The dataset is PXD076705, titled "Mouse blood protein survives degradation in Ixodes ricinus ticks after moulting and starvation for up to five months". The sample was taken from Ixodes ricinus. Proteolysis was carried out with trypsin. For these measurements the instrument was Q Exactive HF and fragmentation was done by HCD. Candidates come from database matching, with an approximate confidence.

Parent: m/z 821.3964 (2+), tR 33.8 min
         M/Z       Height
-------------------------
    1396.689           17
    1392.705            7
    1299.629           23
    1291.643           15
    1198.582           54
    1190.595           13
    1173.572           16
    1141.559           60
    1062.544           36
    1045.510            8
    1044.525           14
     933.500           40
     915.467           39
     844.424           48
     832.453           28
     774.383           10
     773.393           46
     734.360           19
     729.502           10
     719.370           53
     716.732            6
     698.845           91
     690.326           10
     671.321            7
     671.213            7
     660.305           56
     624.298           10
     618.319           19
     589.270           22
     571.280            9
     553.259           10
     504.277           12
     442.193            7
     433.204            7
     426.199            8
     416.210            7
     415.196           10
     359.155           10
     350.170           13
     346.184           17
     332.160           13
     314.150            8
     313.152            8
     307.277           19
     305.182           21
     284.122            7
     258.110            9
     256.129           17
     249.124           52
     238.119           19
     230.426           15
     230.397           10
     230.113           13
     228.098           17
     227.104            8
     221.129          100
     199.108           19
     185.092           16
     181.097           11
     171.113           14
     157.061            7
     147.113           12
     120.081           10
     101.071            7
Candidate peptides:
1. SSAPTGPEAAIANEGNR | 99%
Modified residues: none
Molecular formula: C66H108N22O27
Calculated mass: 1640.7754 Da
Precursor mass error: +1.7 ppm
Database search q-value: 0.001
Protein: Putative btsp (A0A147BWK1)
Residues: 103-119
Stretches of unproven order: N13-E14, G15-R17
Annotation:
- 157.061: b2-18
- 171.113: PT-28 internal
- 181.097: PT-18 internal
- 199.108: PT internal
- 227.104: PE internal
- 228.098: b3-18
- 238.119: SAP-18 internal
- 256.129: SAP internal
- 284.122: GPE internal
- 346.184: y3
- 426.199: b5-18
- 553.259: PTGPEA internal
- 571.280: y11(2+)
- 589.270: y5
- 660.305: y6
- 690.326: y14-17(2+)
- 698.845: y14(2+)
- 734.360: y15(2+)
- 773.393: y7
- 844.424: y8
- 915.467: y9
- 1044.525: y10
- 1141.559: y11
- 1198.582: y12
- 1299.629: y13
- 1396.689: y14